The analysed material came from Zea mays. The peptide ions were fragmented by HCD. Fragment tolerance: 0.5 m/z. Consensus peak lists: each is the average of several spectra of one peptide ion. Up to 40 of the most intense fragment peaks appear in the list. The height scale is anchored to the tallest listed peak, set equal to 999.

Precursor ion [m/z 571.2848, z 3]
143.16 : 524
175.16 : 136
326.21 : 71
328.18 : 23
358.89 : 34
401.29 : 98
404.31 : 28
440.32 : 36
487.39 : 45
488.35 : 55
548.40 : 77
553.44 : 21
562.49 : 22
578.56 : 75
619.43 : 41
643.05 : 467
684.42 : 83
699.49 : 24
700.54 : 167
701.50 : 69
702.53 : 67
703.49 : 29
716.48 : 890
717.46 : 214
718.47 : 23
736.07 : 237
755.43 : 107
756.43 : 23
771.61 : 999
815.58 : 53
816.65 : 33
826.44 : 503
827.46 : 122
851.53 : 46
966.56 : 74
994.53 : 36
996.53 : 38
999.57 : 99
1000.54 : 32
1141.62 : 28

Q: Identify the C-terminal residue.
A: It is arginine (R).

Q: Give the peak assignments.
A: 175.16 (y1 +R) | 401.29 (y3 +PE) | 548.40 (y4 +F) | 619.43 (y5 +A) | 716.48 (y6 +P) | 358.89 (y6^2+) | 999.57 (y9 +PAD) | 578.56 (y10^2+ +R) | 643.05 (y11^2+ +E) | 700.54 (y12^2+ +D) | 736.07 (y13^2+ +A) | 771.61 (y14^2+ +A) | 996.53 (b10) | 699.49 (y6-NH3) | 143.16 (a2) | 717.46 (y6 M+1) | 1000.54 (y9 M+1)

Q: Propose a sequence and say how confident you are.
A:
1. AVAADERPADPAFPER	0.99

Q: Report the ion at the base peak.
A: Ion: y14^2+. m/z: 771.61. Corresponds to the last 14 residues (AADERPADPAFPER), charge 2+.